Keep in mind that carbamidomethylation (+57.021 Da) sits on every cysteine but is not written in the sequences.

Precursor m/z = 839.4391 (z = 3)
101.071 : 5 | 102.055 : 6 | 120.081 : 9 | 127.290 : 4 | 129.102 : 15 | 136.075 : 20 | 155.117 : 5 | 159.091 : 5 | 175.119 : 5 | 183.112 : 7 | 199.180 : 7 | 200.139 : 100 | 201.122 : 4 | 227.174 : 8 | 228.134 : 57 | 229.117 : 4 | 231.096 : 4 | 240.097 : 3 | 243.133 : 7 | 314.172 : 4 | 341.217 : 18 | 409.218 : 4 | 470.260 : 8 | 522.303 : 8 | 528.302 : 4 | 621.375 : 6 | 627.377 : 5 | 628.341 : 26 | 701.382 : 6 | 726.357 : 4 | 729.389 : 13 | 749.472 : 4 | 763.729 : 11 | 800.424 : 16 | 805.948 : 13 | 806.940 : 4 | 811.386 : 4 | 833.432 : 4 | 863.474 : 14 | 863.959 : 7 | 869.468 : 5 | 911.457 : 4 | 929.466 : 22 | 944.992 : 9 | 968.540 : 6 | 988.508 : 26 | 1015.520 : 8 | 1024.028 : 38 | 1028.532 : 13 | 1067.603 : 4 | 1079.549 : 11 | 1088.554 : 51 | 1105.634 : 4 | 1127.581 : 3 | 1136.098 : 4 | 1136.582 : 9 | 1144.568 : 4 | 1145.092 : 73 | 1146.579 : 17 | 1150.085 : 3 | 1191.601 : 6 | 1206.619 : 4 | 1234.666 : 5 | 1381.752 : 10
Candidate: NILEASYDTKFEEINKVLFSR
Match confidence: almost certain
Close rivals: nothing close
Elemental formula: C114H178N28O36 | Precursor mass error: -0.2 ppm | Bond coverage: 14 of 20 | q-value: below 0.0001 | Precursor neutral mass: 2515.295 Da
Identified fragments:
102.055 → imm E
120.081 → imm F
136.075 → imm Y
175.119 → y1
199.180 → int(IL-CO)
200.139 → a2
227.174 → int(IL)
228.134 → b2
243.133 → int(LE)
314.172 → int(LEA)
341.217 → b3
409.218 → y3
470.260 → b4
522.303 → y4
621.375 → y5
749.472 → y6
763.729 → y19+++
805.948 → y13++
833.432 → precursor-H2O+++
944.992 → y15++
988.508 → y16++
1015.520 → y17-NH3++
1024.028 → y17++
1079.549 → y18-H2O++
1088.554 → y18++
1105.634 → y9
1136.582 → y19-NH3++
1145.092 → y19++
1234.666 → y10
1381.752 → y11

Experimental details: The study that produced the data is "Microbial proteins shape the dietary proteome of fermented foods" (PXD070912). Protein cleavage by trypsin. Note that the data were acquired on Orbitrap Exploris 480 with HCD fragmentation.